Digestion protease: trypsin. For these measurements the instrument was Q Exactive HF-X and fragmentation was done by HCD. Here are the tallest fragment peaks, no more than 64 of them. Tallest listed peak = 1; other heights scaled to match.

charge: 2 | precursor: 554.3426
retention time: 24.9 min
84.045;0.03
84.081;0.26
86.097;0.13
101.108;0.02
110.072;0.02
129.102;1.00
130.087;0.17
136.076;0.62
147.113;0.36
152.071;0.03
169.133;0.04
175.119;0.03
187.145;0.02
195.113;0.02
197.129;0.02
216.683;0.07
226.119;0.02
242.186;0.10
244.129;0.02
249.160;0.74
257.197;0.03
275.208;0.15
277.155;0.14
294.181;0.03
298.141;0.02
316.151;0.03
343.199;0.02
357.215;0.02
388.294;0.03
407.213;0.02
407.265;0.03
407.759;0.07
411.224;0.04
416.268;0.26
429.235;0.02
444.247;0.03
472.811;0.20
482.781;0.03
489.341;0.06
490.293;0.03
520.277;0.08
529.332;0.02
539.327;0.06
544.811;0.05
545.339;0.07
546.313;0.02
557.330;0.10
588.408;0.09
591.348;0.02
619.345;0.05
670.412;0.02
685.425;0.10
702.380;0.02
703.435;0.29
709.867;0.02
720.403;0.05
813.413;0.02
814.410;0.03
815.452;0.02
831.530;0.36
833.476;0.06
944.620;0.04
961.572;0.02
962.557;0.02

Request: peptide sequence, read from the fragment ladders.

The 2+ precursor at m/z 554.3426 corresponds to a neutral mass of 1106.671 Da.

Starting from water plus a proton (19.018), the y series reads from the C-terminus:
y1 147.113: +128.095 = K
y2 275.208: +128.095 = K
y3 388.294: +113.086 = L/I
y4 489.341: +101.047 = T
y5 588.408: +99.067 = V
y6 703.435: +115.027 = D
y7 831.530: +128.095 = K
y8 944.620: +113.090 = L/I
Gap between the last y ion and the whole peptide (MH+): 163.06 = Y

b series, reading in from the N-terminus, initial value a proton (1.007):
b2 277.155: +276.148 = possibly L/I + Y (order not shown)
b4 520.277: +243.122 = possibly D + K, or R + S (order not shown)
b5 619.345: +99.068 = V
b7 833.476: +214.131 = possibly L/I + T (order not shown)
b8 961.572: +128.096 = K
Gap between the last b ion and the whole peptide (MH+, less water): 128.10 = K

The assignment is YLKDVTLKK, and calculation gives its mass as 1106.670 Da. The ladders do not distinguish L from I.

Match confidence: 99%
Fragment ions:
  84.081 Imm-K-NH3
  86.097 Imm-L/I
  101.108 Imm-K
  129.102 y1-H2O
  130.087 y1-NH3
  136.076 Imm-Y
  147.113 y1
  242.186 int(LK)
  244.129 int(KD)
  249.160 a2
  257.197 y2-H2O
  275.208 y2
  277.155 b2
  298.141 int(DVT-H2O)
  316.151 int(DVT)
  343.199 int(KDV)
  357.215 int(LKD)
  388.294 y3
  407.265 y7-H2O^2
  407.759 y7-NH3^2
  416.268 y7^2
  429.235 int(DVTL)
  444.247 int(KDVT)
  472.811 y8^2
  489.341 y4
  520.277 b4
  545.339 prec-H2O^2
  588.408 y5
  591.348 a5
  619.345 b5
  685.425 y6-H2O
  702.380 b6-H2O
  703.435 y6
  831.530 y7
  833.476 b7
  944.620 y8
  961.572 b8